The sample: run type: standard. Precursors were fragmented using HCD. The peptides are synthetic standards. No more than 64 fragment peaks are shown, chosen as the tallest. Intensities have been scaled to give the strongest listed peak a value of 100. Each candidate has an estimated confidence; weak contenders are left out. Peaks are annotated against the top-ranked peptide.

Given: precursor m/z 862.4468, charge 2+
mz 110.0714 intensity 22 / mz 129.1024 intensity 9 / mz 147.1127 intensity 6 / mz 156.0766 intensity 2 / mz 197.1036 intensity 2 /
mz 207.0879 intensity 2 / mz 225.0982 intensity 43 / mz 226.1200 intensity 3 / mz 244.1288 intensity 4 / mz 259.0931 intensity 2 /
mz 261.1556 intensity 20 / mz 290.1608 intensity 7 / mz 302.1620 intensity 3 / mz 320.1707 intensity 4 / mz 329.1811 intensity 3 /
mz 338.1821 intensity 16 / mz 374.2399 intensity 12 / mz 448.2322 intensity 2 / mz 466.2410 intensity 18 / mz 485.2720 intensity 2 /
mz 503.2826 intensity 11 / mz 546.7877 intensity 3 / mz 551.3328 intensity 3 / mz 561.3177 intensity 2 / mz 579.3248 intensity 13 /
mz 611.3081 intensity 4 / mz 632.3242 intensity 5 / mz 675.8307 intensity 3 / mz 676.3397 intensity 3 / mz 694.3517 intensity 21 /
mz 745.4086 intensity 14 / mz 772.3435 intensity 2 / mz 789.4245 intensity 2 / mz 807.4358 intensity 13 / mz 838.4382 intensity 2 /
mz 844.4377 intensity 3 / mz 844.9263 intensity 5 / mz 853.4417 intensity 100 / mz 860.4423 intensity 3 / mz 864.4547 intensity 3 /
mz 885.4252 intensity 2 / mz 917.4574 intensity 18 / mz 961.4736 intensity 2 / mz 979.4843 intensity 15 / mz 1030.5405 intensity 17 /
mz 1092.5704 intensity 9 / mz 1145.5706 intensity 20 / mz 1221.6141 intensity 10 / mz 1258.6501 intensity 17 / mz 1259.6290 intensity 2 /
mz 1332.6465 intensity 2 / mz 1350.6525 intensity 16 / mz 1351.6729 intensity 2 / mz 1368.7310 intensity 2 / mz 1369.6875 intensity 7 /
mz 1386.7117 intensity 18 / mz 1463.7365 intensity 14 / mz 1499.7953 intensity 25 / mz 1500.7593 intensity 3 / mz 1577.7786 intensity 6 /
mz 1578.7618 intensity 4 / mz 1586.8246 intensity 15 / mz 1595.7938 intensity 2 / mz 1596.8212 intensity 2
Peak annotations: 147.11 (y1 +K); 261.16 (y2 +N); 374.24 (y3 +L); 503.28 (y4 +E); 632.32 (y5 +E); 745.41 (y6 +L); 860.44 (y7 +D); 917.46 (y8 +G); 1030.54 (y9 +L); 1145.57 (y10 +D); 1258.65 (y11 +L); 1386.71 (y12 +Q); 1499.80 (y13 +I); 1586.82 (y14 +S); 225.10 (b2 +HS); 338.18 (b3 +I); 466.24 (b4 +Q); 579.32 (b5 +L); 694.35 (b6 +D); 807.44 (b7 +L); 864.45 (b8 +G); 979.48 (b9 +D); 1092.57 (b10 +L); 546.79 (b10++); 1221.61 (b11 +E); 611.31 (b11++); 1350.65 (b12 +E); 675.83 (b12++); 1463.74 (b13 +L); 1577.78 (b14 +N); 129.10 (y1-H2O); 244.13 (y2-NH3); 485.27 (y4-H2O); 1369.69 (y12-NH3); 207.09 (b2-H2O); 320.17 (b3-H2O); 448.23 (b4-H2O); 561.32 (b5-H2O); 676.34 (b6-H2O); 789.42 (b7-H2O); 961.47 (b9-H2O); 1332.65 (b12-H2O); 197.10 (a2); 551.33 (a5); 853.44 (prec-H2O++); 259.09 (internal-EE); 329.18 (internal-SIQ); 110.07 (immonium H)
Peptide call: HSIQLDLGDLEELNK
Match probability: 99%
Chemical formula: C74H122N20O27
Theoretical neutral mass: 1722.8788 Da
Matched intensity: 93%
Cleavages seen: 14 of 14
Neutral mass: 1722.879 Da